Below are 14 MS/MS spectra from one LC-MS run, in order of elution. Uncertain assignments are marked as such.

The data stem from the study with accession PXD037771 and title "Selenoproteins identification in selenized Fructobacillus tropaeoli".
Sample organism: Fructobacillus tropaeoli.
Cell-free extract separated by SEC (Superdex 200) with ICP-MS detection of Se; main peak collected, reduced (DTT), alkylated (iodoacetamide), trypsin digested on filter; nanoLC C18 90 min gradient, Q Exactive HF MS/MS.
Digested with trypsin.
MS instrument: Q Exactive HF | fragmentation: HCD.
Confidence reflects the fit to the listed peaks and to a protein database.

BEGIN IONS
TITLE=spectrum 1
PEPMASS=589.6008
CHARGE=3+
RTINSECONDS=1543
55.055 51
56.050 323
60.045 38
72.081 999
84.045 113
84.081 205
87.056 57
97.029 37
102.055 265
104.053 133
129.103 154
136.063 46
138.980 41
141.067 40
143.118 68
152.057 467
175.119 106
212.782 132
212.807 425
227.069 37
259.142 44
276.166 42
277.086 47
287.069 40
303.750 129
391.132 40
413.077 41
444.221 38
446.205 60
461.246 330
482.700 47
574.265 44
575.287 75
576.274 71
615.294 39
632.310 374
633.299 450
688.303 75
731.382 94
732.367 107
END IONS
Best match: KGEMQNM(+15.99)EAVGN(+0.98)GQTR
Confidence: favoured, 80%
Runners-up: KGEMQNM(+15.99)EAVGNGQTR isolated at M+1 [outside chance, 15%]
Protein match: Large ribosomal subunit assembly factor BipA (bipA, A0A3F3H0F6) | Organism: Fructobacillus tropaeoli
Assignments for the leading candidate: 175.119: y1 | 276.166: y2 | 461.246: y4 | 576.274: y5 | 633.299: y6 | 732.367: y7 | 446.205: b4 | 574.265: b5 | 688.303: b6 | 482.700: b8^2+ | 259.142: y2-17 | 444.221: y4-17 | 615.294: y6-18 | 277.086: internal M(+15.99)E | 72.081: immonium V | 84.045: immonium E-18 | 84.081: immonium K-17 | 87.056: immonium N | 102.055: immonium E | 104.053: immonium M

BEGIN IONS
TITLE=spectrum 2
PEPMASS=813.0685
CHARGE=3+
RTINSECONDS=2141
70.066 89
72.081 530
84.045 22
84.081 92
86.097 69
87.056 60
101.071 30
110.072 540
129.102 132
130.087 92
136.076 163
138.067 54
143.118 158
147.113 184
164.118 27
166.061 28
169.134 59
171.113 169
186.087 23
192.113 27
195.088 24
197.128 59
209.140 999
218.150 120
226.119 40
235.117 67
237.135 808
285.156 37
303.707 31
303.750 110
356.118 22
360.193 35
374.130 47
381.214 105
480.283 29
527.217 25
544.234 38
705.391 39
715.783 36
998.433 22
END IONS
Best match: VANGSDPHNTGSSLHGLSPQVYAK isolated at M+1
Confidence: probable, 90%
Mods: none | Bond coverage: 8 of 23 | Protein match: Peptidoglycan transpeptidase (Penicillin-binding protein 2) (FtsI) (R53137_KAKDMLNK_01330, A0ABM9MZK7) | Organism: Fructobacillus tropaeoli
Assignments: 147.113: y1 | 218.150: y2 | 381.214: y3 | 480.283: y4 | 705.391: y6 | 171.113: b2 | 285.156: b3 | 544.234: b6 | 129.102: y1-18 | 130.087: y1-17 | 143.118: a2 | 186.087: internal AN | 195.088: internal HG | 226.119: internal PQ | 235.117: internal PH | 374.130: internal NGSD | 70.066: immonium P | 72.081: immonium V | 84.045: immonium Q-17 | 84.081: immonium K-17 | 86.097: immonium L/I | 87.056: immonium N | 101.071: immonium Q | 110.072: immonium H | 136.076: immonium Y

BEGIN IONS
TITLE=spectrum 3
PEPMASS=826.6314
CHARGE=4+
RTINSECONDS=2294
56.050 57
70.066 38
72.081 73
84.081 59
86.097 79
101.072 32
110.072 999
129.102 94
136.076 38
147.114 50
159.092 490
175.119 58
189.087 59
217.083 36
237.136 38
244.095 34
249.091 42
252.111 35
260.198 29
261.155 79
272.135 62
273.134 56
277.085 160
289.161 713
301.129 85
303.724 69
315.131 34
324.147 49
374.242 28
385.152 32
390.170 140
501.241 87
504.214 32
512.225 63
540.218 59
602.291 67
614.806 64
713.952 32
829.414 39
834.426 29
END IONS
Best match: DTWHNSGSGPRPEQDSSHVHYVNLTPDNR isolated at M+1
Confidence: probable, 90%
Mods: none | Bond coverage: 8 of 28 | Protein match: Cycloisomerase 2 family (Pgl) (R53137_KAKDMLNK_00546, A0ABN9YP47) | Organism: Fructobacillus tropaeoli
Assignments: 175.119: y1 | 289.161: y2 | 501.241: y4 | 602.291: y5 | 829.414: y7 | 614.806: y10^2+ | 217.083: b2 | 540.218: b4 | 272.135: y2-17 | 385.152: b3-18 | 189.087: a2 | 512.225: a4 | 237.136: internal HV | 252.111: internal HN | 273.134: internal HY-28 | 301.129: internal HY | 324.147: internal WH | 70.066: immonium P | 72.081: immonium V | 86.097: immonium L/I | 101.072: immonium Q | 110.072: immonium H | 136.076: immonium Y | 159.092: immonium W

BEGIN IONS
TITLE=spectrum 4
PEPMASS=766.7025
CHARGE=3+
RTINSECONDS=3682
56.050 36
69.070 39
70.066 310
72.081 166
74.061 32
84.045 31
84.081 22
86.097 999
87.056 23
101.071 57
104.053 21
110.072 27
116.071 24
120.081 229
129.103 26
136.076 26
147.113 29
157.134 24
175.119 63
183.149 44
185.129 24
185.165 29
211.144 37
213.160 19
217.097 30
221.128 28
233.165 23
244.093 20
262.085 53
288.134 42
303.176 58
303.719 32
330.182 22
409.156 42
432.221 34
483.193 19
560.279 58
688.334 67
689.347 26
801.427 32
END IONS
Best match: M(+15.99)NFTDQDPLIFSAIQQEGAR isolated at M+1
Confidence: probable, 90%
Mods: oxidation on M1 | Bond coverage: 8 of 19 | Protein match: Serine hydroxymethyltransferase (glyA, A0A3F3H747) | Organism: Fructobacillus tropaeoli
Assignments: 175.119: y1 | 303.176: y3 | 432.221: y4 | 560.279: y5 | 688.334: y6 | 801.427: y7 | 262.085: b2 | 409.156: b3 | 157.134: internal AI-28 | 183.149: internal PL-28 | 185.129: internal AI | 211.144: internal PL | 244.093: internal DQ | 70.066: immonium P | 74.061: immonium T | 84.045: immonium E-18 | 86.097: immonium L/I | 87.056: immonium N | 101.071: immonium Q | 104.053: immonium M | 120.081: immonium F

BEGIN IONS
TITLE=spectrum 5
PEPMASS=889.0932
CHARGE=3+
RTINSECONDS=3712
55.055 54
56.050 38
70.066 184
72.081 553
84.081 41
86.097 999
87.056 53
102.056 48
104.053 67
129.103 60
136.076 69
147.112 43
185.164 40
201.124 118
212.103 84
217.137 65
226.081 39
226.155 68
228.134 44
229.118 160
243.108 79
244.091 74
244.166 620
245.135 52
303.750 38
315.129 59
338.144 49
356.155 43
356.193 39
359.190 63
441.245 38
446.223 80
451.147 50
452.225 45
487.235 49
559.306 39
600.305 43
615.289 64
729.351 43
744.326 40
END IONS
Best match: MLNQLEMPNSGLVEVDGYDISDPK isolated at M+1
Confidence: probable, 90%
Mods: none | Bond coverage: 8 of 23 | Protein match: ATPase component (GlnQ) (glnQ, A0A3F3HA98) | Organism: Fructobacillus tropaeoli
Assignments: 147.112: y1 | 244.166: y2 | 359.190: y3 | 446.223: y4 | 559.306: y5 | 245.135: b2 | 487.235: b4 | 729.351: b6 | 129.103: y1-18 | 226.155: y2-18 | 217.137: a2 | 201.124: internal IS | 212.103: internal PN | 228.134: internal LN | 229.118: internal VE | 243.108: internal NQ | 356.155: internal PNSG | 356.193: internal LNQ | 451.147: internal DGYD | 70.066: immonium P | 72.081: immonium V | 84.081: immonium K-17 | 86.097: immonium L/I | 87.056: immonium N | 102.056: immonium E | 104.053: immonium M | 136.076: immonium Y

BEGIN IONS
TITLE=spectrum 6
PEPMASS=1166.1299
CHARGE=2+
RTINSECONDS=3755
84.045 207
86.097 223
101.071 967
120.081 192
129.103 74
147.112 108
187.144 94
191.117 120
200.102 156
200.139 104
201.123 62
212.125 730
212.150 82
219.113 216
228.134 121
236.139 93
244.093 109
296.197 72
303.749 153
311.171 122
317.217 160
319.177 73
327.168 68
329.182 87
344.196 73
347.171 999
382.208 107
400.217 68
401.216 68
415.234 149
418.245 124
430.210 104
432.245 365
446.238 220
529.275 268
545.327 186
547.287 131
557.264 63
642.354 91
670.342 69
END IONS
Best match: FAQVTINEPSTAEAITILN(+0.98)GIK
Confidence: favoured, 65%
Assignments: 147.112: y1 | 317.217: y3 | 432.245: y4 | 545.327: y5 | 219.113: b2 | 347.171: b3 | 446.238: b4 | 547.287: b5 | 129.103: y1-18 | 529.275: b5-18 | 642.354: b6-18 | 191.117: a2 | 319.177: a3 | 418.245: a4 | 200.102: internal AQ | 200.139: internal QV-28 | 201.123: internal VT | 228.134: internal QV | 244.093: internal NE | 311.171: internal QVT-18 | 329.182: internal QVT | 400.217: internal AQVT | 84.045: immonium E-18 | 86.097: immonium L/I | 101.071: immonium Q | 120.081: immonium F

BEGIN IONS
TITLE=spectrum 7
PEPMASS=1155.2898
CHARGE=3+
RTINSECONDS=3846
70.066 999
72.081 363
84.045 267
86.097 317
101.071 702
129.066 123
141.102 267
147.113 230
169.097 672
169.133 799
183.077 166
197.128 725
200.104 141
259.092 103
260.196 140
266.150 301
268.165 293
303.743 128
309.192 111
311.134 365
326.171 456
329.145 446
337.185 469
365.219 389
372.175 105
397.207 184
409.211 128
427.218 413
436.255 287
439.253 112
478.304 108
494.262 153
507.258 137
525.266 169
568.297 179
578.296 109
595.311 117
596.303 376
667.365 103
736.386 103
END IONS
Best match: EAQPVAPAPVIEEVPAPAPVETPSATPTNLDLIK isolated at M+2
Confidence: uncertain, 60%
Assignments: 147.113: y1 | 260.196: y2 | 329.145: b3 | 525.266: b5 | 596.303: b6 | 183.077: b2-18 | 311.134: b3-18 | 507.258: b5-18 | 578.296: b6-18 | 266.150: internal PAP | 268.165: internal PVA | 326.171: internal EVP | 337.185: internal APAP | 365.219: internal PVAP | 372.175: internal IEE | 397.207: internal EVPA | 427.218: internal PVET | 436.255: internal PVAPA | 439.253: internal PVIE | 478.304: internal PAPVI | 494.262: internal PAPVE | 568.297: internal PVIEE | 595.311: internal PAPVET | 667.365: internal PVIEEV | 70.066: immonium P | 72.081: immonium V | 84.045: immonium E-18 | 86.097: immonium L/I | 101.071: immonium Q

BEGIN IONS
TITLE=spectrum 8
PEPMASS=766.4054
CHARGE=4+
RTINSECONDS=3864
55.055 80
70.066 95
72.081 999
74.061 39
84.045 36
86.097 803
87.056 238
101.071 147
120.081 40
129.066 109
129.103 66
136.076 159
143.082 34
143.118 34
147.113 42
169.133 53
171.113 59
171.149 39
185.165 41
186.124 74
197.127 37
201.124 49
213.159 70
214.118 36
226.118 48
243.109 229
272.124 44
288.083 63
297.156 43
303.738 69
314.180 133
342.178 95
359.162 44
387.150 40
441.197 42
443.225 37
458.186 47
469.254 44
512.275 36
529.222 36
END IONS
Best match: none found

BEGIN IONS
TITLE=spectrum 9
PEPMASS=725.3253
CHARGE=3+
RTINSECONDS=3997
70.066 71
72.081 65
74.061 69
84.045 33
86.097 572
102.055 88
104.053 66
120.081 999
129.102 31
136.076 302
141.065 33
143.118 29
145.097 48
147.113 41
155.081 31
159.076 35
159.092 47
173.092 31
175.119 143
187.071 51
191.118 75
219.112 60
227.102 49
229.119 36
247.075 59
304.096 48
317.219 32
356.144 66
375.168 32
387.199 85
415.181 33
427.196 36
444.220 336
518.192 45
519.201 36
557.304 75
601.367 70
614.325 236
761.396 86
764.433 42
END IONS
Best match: MDGVDPEEYSAFAFGLGPDR isolated at M+1
Confidence: probable, 90%
Mods: none | Bond coverage: 9 of 19 | Protein match: Phenylalanine--tRNA ligase alpha subunit (pheS, A0A3F3HGZ0) | Organism: Fructobacillus tropaeoli
Assignments: 175.119: y1 | 387.199: y3 | 444.220: y4 | 557.304: y5 | 614.325: y6 | 761.396: y7 | 247.075: b2 | 304.096: b3 | 518.192: b5 | 427.196: y4-17 | 141.065: internal SA-18 | 155.081: internal GP | 159.076: internal SA | 191.118: internal AF-28 | 219.112: internal AF | 227.102: internal PE | 356.144: internal PEE | 70.066: immonium P | 72.081: immonium V | 84.045: immonium E-18 | 86.097: immonium L/I | 102.055: immonium E | 104.053: immonium M | 120.081: immonium F | 136.076: immonium Y

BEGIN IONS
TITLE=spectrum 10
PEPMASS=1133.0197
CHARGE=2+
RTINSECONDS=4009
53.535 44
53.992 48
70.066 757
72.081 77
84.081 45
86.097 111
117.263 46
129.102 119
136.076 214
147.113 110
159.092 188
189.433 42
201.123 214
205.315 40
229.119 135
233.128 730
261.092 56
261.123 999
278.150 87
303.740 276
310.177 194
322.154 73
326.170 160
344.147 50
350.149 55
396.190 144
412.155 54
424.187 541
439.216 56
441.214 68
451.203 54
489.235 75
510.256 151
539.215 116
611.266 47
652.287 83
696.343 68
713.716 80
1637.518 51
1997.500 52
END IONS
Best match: DIPYYWTTDVN(+0.98)GAAWAEYK isolated at M+1
Confidence: uncertain, 55%
Runners-up: DIPYYWTTDVNGAAWAEYK isolated at M+2 [outside chance, 35%]
Protein match: Fructokinase (FTRO_0070900, A0A3F3H2T3) | Organism: Fructobacillus tropaeoli
Assignments for the leading candidate: 147.113: y1 | 310.177: y2 | 439.216: y3 | 510.256: y4 | 696.343: y5 | 229.119: b2 | 326.170: b3 | 489.235: b4 | 652.287: b5 | 129.102: y1-18 | 201.123: a2 | 424.187: internal PYY | 70.066: immonium P | 72.081: immonium V | 84.081: immonium K-17 | 86.097: immonium L/I | 136.076: immonium Y | 159.092: immonium W

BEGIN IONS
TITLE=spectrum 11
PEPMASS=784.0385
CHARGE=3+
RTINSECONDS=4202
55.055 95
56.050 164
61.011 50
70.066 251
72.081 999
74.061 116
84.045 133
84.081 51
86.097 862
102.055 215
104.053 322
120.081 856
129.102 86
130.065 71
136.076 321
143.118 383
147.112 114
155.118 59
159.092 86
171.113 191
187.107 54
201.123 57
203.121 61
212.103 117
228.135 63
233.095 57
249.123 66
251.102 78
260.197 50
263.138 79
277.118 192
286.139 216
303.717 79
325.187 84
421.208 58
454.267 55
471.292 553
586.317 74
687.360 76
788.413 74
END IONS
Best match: GLDYYNDTIFEVMTTDPNLK isolated at M+1
Confidence: probable, 90%
Mods: none | Bond coverage: 8 of 19 | Protein match: Histidine--tRNA ligase (hisS, A0ABN9YIN2) | Organism: Fructobacillus tropaeoli
Assignments: 147.112: y1 | 74.061: y1^2+ | 260.197: y2 | 471.292: y4 | 586.317: y5 | 687.360: y6 | 788.413: y7 | 171.113: b2 | 286.139: b3 | 129.102: y1-18 | 454.267: y4-17 | 143.118: a2 | 212.103: internal PN | 228.135: internal NL | 233.095: internal MT | 249.123: internal FE-28 | 277.118: internal FE | 325.187: internal PNL | 70.066: immonium P | 72.081: immonium V | 84.045: immonium E-18 | 84.081: immonium K-17 | 86.097: immonium L/I | 102.055: immonium E | 104.053: immonium M | 120.081: immonium F | 136.076: immonium Y

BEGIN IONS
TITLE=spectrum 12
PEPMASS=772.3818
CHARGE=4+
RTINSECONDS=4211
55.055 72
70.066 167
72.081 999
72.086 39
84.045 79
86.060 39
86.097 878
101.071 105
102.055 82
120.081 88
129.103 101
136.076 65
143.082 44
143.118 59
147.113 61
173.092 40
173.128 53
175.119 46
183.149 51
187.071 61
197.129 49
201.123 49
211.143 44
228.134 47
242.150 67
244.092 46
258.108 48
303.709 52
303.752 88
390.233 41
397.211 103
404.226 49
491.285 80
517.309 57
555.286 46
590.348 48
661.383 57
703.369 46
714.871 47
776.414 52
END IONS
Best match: AGQANIDGAADAAGVATALQN(+0.98)GEAAVDAVTATAK isolated at M+2
Confidence: uncertain, 50%
Assignments: 147.113: y1 | 390.233: y4 | 491.285: y5 | 590.348: y6 | 661.383: y7 | 776.414: y8 | 555.286: b6 | 129.103: y1-18 | 201.123: y2-17 | 101.071: a2 | 143.082: internal AA | 173.092: internal AT | 187.071: internal AD | 228.134: internal NI | 242.150: internal LQ | 244.092: internal QN(+0.98) | 258.108: internal AAD | 72.081: immonium V | 84.045: immonium E-18 | 86.097: immonium L/I | 102.055: immonium E

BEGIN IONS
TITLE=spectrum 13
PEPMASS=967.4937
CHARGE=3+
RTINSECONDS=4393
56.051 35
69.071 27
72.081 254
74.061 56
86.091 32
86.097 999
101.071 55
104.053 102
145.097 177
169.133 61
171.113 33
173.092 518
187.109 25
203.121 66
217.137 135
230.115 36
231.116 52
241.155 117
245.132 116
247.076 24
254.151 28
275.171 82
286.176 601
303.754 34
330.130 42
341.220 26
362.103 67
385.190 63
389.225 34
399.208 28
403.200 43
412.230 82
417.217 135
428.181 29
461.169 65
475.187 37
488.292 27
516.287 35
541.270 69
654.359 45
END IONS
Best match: TAIMVDDMIDTAGTITQGAQLVLEHGAK isolated at M+1
Confidence: probable, 90%
Mods: none | Bond coverage: 9 of 27 | Protein match: Ribose-phosphate pyrophosphokinase (prsA, A0A3F3HGJ3) | Organism: Fructobacillus tropaeoli
Assignments: 74.061: y1^2+ | 275.171: y3 | 412.230: y4 | 541.270: y5 | 654.359: y6 | 173.092: b2 | 286.176: b3 | 417.217: b4 | 516.287: b5 | 399.208: b4-18 | 145.097: a2 | 389.225: a4 | 488.292: a5 | 203.121: internal MV-28 | 217.137: internal IM-28 | 230.115: internal TQ | 231.116: internal MV | 245.132: internal IM | 247.076: internal DM | 330.130: internal VDD | 341.220: internal QLV | 362.103: internal DDM | 461.169: internal MVDD | 475.187: internal DDMI | 72.081: immonium V | 86.097: immonium L/I | 101.071: immonium Q | 104.053: immonium M

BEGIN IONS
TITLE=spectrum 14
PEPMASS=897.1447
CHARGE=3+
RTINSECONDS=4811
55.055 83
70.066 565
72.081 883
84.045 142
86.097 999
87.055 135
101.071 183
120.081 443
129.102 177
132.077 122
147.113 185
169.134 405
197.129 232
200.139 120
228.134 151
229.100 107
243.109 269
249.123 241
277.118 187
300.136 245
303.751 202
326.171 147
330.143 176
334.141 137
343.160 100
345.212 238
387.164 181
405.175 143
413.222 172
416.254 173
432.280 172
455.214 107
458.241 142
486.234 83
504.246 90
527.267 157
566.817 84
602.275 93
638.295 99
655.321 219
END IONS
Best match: EFAGVDALPMALNQVPVEEFVATIK isolated at M+1
Confidence: favoured, 65%
Assignments: 147.113: y1 | 432.280: y4 | 566.817: y10^2+ | 277.118: b2 | 405.175: b4 | 504.246: b5 | 129.102: y1-18 | 330.143: b3-18 | 387.164: b4-18 | 486.234: b5-18 | 249.123: a2 | 169.134: internal VP-28 | 197.129: internal VP | 200.139: internal LN-28 | 228.134: internal LN | 229.100: internal PM | 243.109: internal NQ | 300.136: internal PMA | 326.171: internal PVE | 343.160: internal AGVD | 413.222: internal ALPM | 455.214: internal PVEE | 527.267: internal PMALN | 655.321: internal PMALNQ | 70.066: immonium P | 72.081: immonium V | 84.045: immonium E-18 | 86.097: immonium L/I | 87.055: immonium N | 101.071: immonium Q | 120.081: immonium F